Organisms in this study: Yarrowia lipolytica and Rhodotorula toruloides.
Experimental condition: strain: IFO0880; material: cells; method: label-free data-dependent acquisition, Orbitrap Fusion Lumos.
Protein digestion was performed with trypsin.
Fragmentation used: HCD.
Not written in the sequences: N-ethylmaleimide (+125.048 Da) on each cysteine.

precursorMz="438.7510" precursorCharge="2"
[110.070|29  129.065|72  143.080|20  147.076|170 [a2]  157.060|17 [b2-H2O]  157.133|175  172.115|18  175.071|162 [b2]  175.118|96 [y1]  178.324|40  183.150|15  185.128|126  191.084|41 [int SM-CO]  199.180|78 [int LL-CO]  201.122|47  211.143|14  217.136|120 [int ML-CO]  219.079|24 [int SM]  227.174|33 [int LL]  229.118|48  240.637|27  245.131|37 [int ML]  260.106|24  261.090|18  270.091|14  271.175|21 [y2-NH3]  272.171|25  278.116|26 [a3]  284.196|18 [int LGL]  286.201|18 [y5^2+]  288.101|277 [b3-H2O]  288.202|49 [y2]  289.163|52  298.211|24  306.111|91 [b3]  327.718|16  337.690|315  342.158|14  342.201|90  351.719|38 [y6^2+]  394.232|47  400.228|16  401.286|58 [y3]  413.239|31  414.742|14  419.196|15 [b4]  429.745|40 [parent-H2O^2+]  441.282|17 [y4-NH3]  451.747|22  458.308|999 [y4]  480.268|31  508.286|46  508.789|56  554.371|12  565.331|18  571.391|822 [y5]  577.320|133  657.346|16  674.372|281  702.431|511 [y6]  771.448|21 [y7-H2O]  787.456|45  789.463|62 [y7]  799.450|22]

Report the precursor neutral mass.
Result 875.487 Da; calc: (m/z − 1.00728) × 2.

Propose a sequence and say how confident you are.
SSMLGLLR, very high
Apparently also in the isolation window: LAILDLPPHAPR (3+), giving b2 185.128, y2 272.171, b3 298.211, y4 480.268, y5 577.320, y6 674.372, y7 787.456